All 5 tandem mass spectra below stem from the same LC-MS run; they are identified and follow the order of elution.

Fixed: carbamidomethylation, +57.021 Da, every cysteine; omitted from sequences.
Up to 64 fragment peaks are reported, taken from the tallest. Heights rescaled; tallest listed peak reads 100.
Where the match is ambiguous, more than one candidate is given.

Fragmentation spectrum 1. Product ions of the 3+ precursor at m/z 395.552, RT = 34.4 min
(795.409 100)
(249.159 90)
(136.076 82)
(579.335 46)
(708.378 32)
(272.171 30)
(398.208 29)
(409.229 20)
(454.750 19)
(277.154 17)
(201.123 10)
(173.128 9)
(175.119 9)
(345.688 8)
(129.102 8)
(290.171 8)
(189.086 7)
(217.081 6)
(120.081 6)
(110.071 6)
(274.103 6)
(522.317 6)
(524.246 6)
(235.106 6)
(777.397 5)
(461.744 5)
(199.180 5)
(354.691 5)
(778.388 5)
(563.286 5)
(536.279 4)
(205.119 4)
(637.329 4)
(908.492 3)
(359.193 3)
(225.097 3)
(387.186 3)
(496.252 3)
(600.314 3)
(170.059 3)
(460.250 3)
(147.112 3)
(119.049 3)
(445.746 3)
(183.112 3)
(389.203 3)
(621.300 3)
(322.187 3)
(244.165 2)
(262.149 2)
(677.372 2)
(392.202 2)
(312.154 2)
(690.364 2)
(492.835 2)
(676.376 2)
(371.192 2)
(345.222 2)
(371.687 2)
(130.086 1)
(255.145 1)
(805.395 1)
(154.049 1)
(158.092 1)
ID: LYISEGLHPR (99%)
Order taken from the database: none
Annotated peaks:
175.12 y1
272.17 y2
409.23 y3
205.12 y3 2+
522.32 y4
579.34 y5
290.17 y5 2+
708.38 y6
354.69 y6 2+
795.41 y7
398.21 y7 2+
908.49 y8
454.75 y8 2+
536.28 y9 2+
277.15 b2
158.09 y1-NH3
255.15 y2-NH3
392.20 y3-NH3
690.36 y6-H2O
345.69 y6-H2O 2+
777.40 y7-H2O
778.39 y7-NH3
389.20 y7-H2O 2+
445.75 y8-H2O 2+
249.16 a2
173.13 int(IS-CO)
183.11 int(IS-H2O)
189.09 int(SE-CO)
201.12 int(IS)
217.08 int(SE)
274.10 int(SEG)
387.19 int(ISEG)
110.07 immonium H
136.08 immonium Y

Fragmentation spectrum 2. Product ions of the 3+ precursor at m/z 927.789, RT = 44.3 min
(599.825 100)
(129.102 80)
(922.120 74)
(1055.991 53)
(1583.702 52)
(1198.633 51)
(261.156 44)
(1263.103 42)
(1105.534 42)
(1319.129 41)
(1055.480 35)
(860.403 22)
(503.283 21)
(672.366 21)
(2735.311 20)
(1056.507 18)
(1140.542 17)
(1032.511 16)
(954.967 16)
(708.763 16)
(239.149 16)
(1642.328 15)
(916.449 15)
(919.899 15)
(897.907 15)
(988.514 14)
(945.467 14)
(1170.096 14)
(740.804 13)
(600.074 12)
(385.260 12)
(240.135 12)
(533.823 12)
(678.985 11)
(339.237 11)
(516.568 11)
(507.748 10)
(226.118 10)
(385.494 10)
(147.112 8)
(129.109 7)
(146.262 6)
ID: KQSTQVMAASMSAFDPLKNQDEINK (90%)
Protein: Protein TFG (TFG, Q92734); Residues: 155-179; Order taken from the database: K1-Q2, S3-V6, M7-A9, M11-D15, P16-L17, N19-D21, E22-I23
Annotated peaks:
147.11 y1
261.16 y2
503.28 y4
860.40 y7
988.51 y8
1198.63 y10
599.83 y10 2+
1055.48 y19 2+
1263.10 y23 2+
672.37 b6
945.47 b9
1032.51 b10
1583.70 b15
129.10 y1-H2O
239.15 b2-H2O
240.14 b2-NH3
507.75 b10-H2O 2+
922.12 parent-NH3 3+
339.24 int(PLK)
1055.99 y19 2+ 13C

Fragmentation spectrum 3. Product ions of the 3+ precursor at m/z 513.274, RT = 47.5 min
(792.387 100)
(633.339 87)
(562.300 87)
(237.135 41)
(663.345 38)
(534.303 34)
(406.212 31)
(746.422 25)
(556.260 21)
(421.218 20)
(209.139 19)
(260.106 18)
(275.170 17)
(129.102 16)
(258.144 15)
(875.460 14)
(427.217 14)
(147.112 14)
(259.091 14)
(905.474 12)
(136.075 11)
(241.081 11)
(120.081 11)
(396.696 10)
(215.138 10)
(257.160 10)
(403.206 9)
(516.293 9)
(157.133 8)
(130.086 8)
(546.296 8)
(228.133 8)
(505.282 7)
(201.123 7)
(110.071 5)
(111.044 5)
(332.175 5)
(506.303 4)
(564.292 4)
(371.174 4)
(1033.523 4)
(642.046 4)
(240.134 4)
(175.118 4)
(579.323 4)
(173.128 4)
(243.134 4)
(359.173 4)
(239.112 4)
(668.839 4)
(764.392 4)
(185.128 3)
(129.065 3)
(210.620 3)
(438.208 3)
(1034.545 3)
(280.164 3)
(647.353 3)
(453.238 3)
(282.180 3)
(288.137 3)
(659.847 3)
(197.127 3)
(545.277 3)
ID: HVPSLEELAGVMQK (99%)
Protein: Ester hydrolase C11orf54 (C11orf54, Q9H0W9); Residues: 9-22; Order taken from the database: H1-V2, P3-S4
Annotated peaks:
147.11 y1
275.17 y2
406.21 y3
505.28 y4
562.30 y5
633.34 y6
746.42 y7
875.46 y8
237.14 b2
421.22 b4
534.30 b5
663.35 b6
332.18 b6 2+
792.39 b7
396.70 b7 2+
905.47 b8
453.24 b8 2+
1033.52 b10
129.10 y1-H2O
130.09 y1-NH3
257.16 y2-H2O
258.14 y2-NH3
545.28 y5-NH3
403.21 b4-H2O
516.29 b5-H2O
209.14 a2
764.39 a7
129.07 int(AG)
157.13 int(LA-CO)
173.13 int(SL-CO)
185.13 int(LA)
197.13 int(VP)
201.12 int(SL)
215.14 int(LE-CO)
228.13 int(AGV)
241.08 int(EE-H2O)
243.13 int(LE)
259.09 int(EE)
260.11 int(MQ)
288.14 int(GVM)
359.17 int(VMQ)
427.22 int(PSLE)
556.26 int(PSLEE)
110.07 immonium H

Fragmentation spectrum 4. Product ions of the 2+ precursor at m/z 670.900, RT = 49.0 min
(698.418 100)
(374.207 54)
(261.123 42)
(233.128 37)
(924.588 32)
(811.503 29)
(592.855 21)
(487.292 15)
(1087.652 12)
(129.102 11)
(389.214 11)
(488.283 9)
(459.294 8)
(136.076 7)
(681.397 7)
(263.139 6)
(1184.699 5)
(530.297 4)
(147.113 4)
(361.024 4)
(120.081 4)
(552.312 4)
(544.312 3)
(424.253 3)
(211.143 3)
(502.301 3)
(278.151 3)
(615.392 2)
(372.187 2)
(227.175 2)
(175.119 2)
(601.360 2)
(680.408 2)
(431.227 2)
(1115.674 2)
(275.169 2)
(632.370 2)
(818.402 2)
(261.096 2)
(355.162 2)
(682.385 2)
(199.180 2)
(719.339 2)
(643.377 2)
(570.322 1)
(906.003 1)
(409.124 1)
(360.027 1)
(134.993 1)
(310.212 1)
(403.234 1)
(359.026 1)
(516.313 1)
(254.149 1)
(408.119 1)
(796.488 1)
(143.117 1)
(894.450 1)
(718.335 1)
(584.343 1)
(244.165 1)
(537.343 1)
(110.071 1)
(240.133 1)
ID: GVPYLLPLVNQK (99%)
Protein: Ester hydrolase C11orf54 (C11orf54, Q9H0W9); Residues: 64-75; Order taken from the database: G1-V2
Annotated peaks:
147.11 y1
275.17 y2
389.21 y3
488.28 y4
601.36 y5
698.42 y6
811.50 y7
924.59 y8
1087.65 y9
1184.70 y10
592.86 y10 2+
254.15 b3
530.30 b5
643.38 b6
372.19 y3-NH3
584.34 y5-NH3
681.40 y6-NH3
129.10 a2
502.30 a5
199.18 int(LL-CO)
211.14 int(LP)
227.18 int(LL)
233.13 int(PY-CO)
261.12 int(PY)
310.21 int(PLV)
374.21 int(PYL)
424.25 int(PLVN)
487.29 int(PYLL)
552.31 int(PLVNQ)
136.08 immonium Y

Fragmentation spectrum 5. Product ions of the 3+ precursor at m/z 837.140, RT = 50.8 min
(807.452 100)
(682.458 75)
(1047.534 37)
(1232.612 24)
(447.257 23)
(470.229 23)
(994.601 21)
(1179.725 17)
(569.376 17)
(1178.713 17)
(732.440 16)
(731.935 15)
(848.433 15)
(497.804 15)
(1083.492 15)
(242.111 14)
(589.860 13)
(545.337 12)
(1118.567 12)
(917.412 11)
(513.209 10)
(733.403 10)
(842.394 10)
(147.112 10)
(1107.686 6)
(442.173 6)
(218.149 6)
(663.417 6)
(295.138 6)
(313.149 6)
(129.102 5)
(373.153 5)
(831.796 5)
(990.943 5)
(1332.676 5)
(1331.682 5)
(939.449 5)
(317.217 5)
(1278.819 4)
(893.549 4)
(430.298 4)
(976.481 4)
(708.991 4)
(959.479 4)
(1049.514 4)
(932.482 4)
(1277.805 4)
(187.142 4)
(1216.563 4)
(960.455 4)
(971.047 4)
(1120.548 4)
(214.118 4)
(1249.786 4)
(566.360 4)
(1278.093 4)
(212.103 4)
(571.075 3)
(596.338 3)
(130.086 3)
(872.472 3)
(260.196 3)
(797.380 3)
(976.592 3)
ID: RSLLVIPNTLAVNAAQDSTDLVAK (99%)
Protein: T-complex protein 1 subunit alpha (TCP1, P17987); Residues: 443-466; Order taken from the database: R1-V5, P7-N8, S18-T19
Annotated peaks:
147.11 y1
218.15 y2
317.22 y3
430.30 y4
545.34 y5
733.40 y7
848.43 y8
976.48 y9
1047.53 y10
1118.57 y11
1232.61 y12
1331.68 y13
569.38 b5
682.46 b6
893.55 b8
994.60 b9
497.80 b9 2+
1107.69 b10
1178.71 b11
589.86 b11 2+
1277.81 b12
731.94 b14 2+
129.10 y1-H2O
130.09 y1-NH3
959.48 y9-NH3
976.59 b9-H2O
1249.79 a12
212.10 int(PN)
214.12 int(VN)
295.14 int(PNT-H2O)
313.15 int(PNT)
596.34 int(PNTLAV)
732.44 b14 2+ 13C
1179.73 b11 13C
1278.82 b12 13C
1332.68 y13 13C

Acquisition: Source organism: Homo sapiens. Method used for fragmentation: HCD.